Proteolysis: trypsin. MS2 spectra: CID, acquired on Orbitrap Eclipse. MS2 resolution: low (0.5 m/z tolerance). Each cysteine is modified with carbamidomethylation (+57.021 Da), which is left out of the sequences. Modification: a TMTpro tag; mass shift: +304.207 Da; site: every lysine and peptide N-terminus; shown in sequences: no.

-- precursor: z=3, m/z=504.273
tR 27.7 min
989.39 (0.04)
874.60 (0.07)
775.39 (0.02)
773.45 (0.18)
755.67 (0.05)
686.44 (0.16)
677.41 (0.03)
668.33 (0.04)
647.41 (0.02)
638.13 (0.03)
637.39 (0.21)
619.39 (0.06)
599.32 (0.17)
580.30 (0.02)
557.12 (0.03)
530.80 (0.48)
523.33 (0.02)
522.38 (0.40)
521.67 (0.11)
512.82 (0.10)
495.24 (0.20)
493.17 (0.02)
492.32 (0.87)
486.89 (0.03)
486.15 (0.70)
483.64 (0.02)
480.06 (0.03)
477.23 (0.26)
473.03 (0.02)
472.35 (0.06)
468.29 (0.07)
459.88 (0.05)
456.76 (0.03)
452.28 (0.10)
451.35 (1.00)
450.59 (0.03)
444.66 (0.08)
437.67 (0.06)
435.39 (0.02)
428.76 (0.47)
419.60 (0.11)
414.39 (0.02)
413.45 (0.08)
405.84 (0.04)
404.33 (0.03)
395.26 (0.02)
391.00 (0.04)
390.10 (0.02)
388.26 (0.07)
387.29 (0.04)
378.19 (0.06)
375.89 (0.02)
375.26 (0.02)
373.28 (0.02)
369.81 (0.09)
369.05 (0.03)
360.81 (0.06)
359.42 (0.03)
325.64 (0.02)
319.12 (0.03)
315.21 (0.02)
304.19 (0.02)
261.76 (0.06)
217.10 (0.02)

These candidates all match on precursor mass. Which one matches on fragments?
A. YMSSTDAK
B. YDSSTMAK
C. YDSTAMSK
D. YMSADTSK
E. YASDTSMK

A fits best. Matched b and y fragment ions: 14 for A, 6 for B, 3 for C, 8 for D and 4 for E.

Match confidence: very high, 99%
Ion assignments: 451.35 [y_1]; 486.15 [b_6-H2O(2+)]; 530.80 [b_7(2+)]; 428.76 [b_5-H2O(2+)]; 522.38 [y_2]; 637.39 [y_3]; 495.24 [b_6(2+)]; 773.45 [b_4]; 599.32 [b_2]; 686.44 [b_3]; 452.28 [y_1 iso1]; 369.81 [y_4(2+)]; 413.45 [y_5(2+)]; 874.60 [b_5]; 468.29 [b_1]; 619.39 [y_3-H2O]; 668.33 [b_3-H2O]; 387.29 [b_4(2+)]; 989.39 [b_6]; 456.76 [y_6(2+)]; 523.33 [y_2 iso1]